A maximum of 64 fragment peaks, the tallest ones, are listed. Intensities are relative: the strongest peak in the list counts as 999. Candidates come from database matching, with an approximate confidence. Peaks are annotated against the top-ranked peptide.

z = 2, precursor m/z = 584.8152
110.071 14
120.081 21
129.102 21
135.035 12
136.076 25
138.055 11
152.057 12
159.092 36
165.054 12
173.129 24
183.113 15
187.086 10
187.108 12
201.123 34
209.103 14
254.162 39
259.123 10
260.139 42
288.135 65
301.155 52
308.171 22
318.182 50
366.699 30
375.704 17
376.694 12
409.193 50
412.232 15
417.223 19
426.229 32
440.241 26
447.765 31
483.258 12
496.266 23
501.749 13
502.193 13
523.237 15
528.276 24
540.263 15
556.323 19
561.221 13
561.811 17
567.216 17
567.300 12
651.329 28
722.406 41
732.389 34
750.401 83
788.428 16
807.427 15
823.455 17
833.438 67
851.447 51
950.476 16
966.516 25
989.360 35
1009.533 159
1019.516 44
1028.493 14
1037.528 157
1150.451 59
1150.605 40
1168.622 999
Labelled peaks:
- y2, 318.182
- b3, 409.193
- b4, 523.237
- b5, 651.329
- b6, 750.401
- b6^2, 375.704
- b7, 851.447
- b7^2, 426.229
- b8, 1037.528
- b6-H2O, 732.389
- b6-H2O^2, 366.699
- b7-H2O, 833.438
- b7-H2O^2, 417.223
- b8-H2O, 1019.516
- a6, 722.406
- a7, 823.455
- a8, 1009.533
- parent, 1168.622
- immonium H, 110.071
- immonium W, 159.092
What it could be:
1) RHDNKVTWL	0.99
Calculated monoisotopic mass: 1167.6149 Da; Precursor error: +0.8 ppm; Matched intensity: 67%; Bonds covered: 6 of 8; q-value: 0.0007; Observed mass: 1167.616 Da; Stretches of unproven order: R1-D3

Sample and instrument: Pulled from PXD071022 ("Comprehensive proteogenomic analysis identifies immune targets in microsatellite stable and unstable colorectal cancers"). Taxon: Homo sapiens. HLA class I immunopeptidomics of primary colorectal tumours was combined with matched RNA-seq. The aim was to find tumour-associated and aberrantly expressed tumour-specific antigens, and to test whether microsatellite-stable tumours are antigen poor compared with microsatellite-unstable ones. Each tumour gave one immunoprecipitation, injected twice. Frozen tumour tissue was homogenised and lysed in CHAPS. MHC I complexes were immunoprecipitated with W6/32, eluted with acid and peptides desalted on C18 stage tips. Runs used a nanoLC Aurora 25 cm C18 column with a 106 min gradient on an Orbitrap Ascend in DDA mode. Note that the peptides were measured with no protease digestion. The measurements were made on Orbitrap Ascend.